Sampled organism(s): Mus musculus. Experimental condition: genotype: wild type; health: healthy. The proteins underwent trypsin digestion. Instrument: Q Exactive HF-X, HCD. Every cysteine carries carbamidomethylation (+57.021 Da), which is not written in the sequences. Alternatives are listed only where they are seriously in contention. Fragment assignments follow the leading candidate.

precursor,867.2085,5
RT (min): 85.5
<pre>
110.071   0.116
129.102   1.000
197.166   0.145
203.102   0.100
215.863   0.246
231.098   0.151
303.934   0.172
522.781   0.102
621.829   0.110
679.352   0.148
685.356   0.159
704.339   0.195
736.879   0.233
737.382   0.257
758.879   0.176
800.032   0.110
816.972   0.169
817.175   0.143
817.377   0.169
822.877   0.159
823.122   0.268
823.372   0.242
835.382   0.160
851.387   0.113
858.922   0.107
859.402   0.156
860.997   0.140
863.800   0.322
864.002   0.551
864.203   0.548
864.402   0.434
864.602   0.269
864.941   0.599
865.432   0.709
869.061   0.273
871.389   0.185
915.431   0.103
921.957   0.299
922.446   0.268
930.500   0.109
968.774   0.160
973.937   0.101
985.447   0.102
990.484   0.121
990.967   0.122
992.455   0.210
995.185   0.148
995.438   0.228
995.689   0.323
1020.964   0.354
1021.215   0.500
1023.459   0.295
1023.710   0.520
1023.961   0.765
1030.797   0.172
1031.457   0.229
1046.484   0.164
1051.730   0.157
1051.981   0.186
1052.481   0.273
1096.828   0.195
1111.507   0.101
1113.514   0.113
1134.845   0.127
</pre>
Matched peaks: [(685.36, "y11 2+"), (864.94, "y14 2+ +PFD"), (921.96, "y15 2+ +N"), (990.48, "y16 2+ +H"), (704.34, "y17 3+ +M"), (1113.51, "y18 2+ +D"), (968.77, "y23 3+"), (992.46, "y24 3+ +A"), (1030.80, "y25 3+ +D"), (1096.83, "y27 3+ +PT"), (1134.85, "y28 3+ +N"), (930.50, "b8"), (522.78, "b9 2+ +N"), (621.83, "b11 2+ +PT"), (679.35, "b12 2+ +D"), (858.92, "b15 2+ +ACQ"), (1111.51, "b19 2+"), (863.80, "parent-NH3 5+"), (110.07, "imm(H)"), (864.00, "parent-NH3 5+ isotope"), (864.20, "parent-NH3 5+ 2nd isotope"), (864.40, "parent-NH3 5+ 3rd isotope")]
Possible peptides:
#1 KILSACEKNPTDACQLNYDMHNPFDICAASYRPIYR (confidence 0.90)
Modified residues: only the fixed ones
Elemental formula: C187H287N53O58S4
Calculated mass: 4331.0020 Da
Backbone bonds with an ion: 12 of 35
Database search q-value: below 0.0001
Organism: Mus musculus
Order not shown by the fragments: K1-K8, P10-T11, C14-Q15, L16-Y18, P23-D25, I26-R36